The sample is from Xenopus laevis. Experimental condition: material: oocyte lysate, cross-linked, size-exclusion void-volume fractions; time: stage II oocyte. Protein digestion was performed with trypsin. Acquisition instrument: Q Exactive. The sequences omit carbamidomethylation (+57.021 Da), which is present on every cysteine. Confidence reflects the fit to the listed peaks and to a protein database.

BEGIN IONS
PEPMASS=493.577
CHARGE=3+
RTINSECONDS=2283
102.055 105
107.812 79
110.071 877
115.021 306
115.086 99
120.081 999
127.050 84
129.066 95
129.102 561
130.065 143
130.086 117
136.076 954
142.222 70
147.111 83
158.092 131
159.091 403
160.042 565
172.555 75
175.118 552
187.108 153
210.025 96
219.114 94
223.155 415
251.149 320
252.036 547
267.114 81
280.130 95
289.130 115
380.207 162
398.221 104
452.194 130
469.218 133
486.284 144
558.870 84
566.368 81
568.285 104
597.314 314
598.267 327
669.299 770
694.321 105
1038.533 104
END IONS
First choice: HIFAQNVAEYMR
How sure: high
Mods: none
Formula: C66H99N19O18S
Share of listed intensity explained: 61%
Observed mass: 1477.709 Da
Fragment ions: 175.118 -> y1; 469.218 -> y3; 598.267 -> y4; 669.299 -> y5; 251.149 -> b2; 398.221 -> b3; 597.314 -> b5; 158.092 -> y1-NH3; 289.130 -> y2-NH3; 452.194 -> y3-NH3; 380.207 -> b3-H2O; 694.321 -> b6-NH3; 223.155 -> a2; 219.114 -> internal FA; 102.055 -> immonium E; 110.071 -> immonium H; 120.081 -> immonium F; 136.076 -> immonium Y